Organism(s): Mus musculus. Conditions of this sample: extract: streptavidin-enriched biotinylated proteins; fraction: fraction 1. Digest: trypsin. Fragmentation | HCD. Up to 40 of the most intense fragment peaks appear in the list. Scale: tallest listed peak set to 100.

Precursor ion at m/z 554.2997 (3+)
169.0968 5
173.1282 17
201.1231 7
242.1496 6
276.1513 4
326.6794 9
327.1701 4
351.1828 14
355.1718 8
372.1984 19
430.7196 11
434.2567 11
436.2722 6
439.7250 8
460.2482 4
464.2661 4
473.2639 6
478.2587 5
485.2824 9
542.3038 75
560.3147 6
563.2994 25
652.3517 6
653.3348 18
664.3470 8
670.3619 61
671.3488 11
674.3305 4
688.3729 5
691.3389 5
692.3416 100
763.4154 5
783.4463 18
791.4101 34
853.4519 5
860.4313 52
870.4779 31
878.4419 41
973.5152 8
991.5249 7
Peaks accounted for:
372.20: y3+ +NT(-h2o)R
485.28: y4+ +I
542.30: y5+ +G
670.36: y6+ +Q
783.45: y7+ +L
870.48: y8+ +S
434.26: b1+ +(tmtpro)-E
563.30: b2+ +E
692.34: b3+ +E
791.41: b4+ +V
878.44: b5+ +S
991.52: b6+ +L
355.17: y3-NH3+
652.35: y6-H2O+
653.33: y6-NH3+
326.68: y6-H2O++
327.17: y6-NH3++
853.45: y8-NH3+
674.33: b3-H2O+
860.43: b5-H2O+
973.52: b6-H2O+
664.35: a3+
763.42: a4+
173.13: int SL-CO
201.12: int SL
242.15: int LQ
Best match: (tmtpro)-EEEVSLQGINT(-h2o)R (confidence 0.85)
Bonds covered: 9 of 11
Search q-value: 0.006
Protein's organism: Mus musculus
Neutral mass: 1659.877 Da
Order not shown by the fragments: N10-R12